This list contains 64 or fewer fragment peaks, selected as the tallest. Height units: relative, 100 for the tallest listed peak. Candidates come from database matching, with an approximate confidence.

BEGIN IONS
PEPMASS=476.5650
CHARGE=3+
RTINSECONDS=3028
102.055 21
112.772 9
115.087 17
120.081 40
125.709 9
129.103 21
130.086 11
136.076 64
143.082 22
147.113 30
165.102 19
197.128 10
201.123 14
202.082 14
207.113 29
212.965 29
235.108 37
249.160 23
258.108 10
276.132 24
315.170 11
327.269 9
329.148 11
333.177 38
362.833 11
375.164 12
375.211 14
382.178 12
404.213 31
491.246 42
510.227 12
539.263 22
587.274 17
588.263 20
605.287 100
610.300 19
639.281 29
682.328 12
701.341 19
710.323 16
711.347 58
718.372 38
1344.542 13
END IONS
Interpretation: YAFQEALNSAGEK
Estimated probability: 0.99
Mods: none | Formula: C63H94N16O22 | Theoretical neutral mass: 1426.6729 Da | Mass error: +0.2 ppm | Explained intensity: 68% | Cleavages seen: 10 of 12 | Observed mass: 1426.673 Da | Order taken from the database: Y1-A2, G11-E12
Fragment assignments: y6 at 605.287 | imm(Y) at 136.076 | y5 at 491.246 | imm(F) at 120.081 | y7 at 718.372 | y3 at 333.177 | b2 at 235.108 | y4 at 404.213 | y1 at 147.113 | a2 at 207.113 | b5 at 639.281 | int FQ at 276.132 | y1-H2O at 129.103 | imm(E) at 102.055 | y6-NH3 at 588.263 | y7-NH3 at 701.341 | y6-H2O at 587.274 | b6 at 710.323 | int NS at 202.082 | b4 at 510.227 | b3 at 382.178 | y3-H2O at 315.170 | int QEA at 329.148 | y1-NH3 at 130.086 | int QE at 258.108

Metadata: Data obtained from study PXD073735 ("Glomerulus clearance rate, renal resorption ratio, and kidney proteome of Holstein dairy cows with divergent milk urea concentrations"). Taxon: Bos taurus. Sample conditions: strain: German Holstein; material: kidney cortex and medulla; medium: total mixed ration, 15% crude protein. Protein digestion was performed with trypsin. The mass spectrometer was Q Exactive HF.